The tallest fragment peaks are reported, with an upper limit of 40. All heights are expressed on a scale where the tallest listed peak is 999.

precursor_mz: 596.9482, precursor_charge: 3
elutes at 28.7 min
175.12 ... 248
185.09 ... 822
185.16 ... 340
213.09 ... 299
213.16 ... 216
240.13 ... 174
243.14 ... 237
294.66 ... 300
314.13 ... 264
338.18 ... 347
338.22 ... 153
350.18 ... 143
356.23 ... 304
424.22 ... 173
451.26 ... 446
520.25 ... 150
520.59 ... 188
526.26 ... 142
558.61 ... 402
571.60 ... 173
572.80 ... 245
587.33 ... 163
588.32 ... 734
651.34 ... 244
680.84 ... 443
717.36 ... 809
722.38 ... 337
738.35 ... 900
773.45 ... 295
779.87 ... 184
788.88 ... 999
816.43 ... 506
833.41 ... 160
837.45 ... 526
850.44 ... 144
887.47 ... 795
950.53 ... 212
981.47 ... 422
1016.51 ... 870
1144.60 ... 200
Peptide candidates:
1) DPTN[+0.9840]SEKEAVEHIYR 99%
Modifications: deamidation on N4
Formula: C76H117N21O29
Intensity explained: 69%
Bond coverage: 13 of 14
Residues the ladder does not order: S5-E6
What each peak is: y1 at 175.12, a2 at 185.09, b2 at 213.09, y4(2+) at 294.66, b3 at 314.13, y2 at 338.18, y5-H2O(2+) at 350.18, y3 at 451.26, y13(3+) at 526.26, y14(3+) at 558.61, y9(2+) at 572.80, y4 at 588.32, y11(2+) at 680.84, y5 at 717.36, y12(2+) at 738.35, y13-H2O(2+) at 779.87, y13(2+) at 788.88, y6 at 816.43, y7 at 887.47, y8 at 1016.51, y9 at 1144.60

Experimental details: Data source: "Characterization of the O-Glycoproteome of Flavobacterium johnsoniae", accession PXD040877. The sample originates from Flavobacterium johnsoniae UW101. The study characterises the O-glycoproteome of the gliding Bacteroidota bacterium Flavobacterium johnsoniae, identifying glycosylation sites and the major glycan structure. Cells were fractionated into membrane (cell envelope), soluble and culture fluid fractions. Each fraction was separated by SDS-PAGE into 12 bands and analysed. Conditions of this sample: strain: UW101; material: soluble fraction; extract: SDS-PAGE gel bands, trypsin digest. Proteins were subjected to digestion with trypsin. Instrument | Orbitrap Fusion Lumos.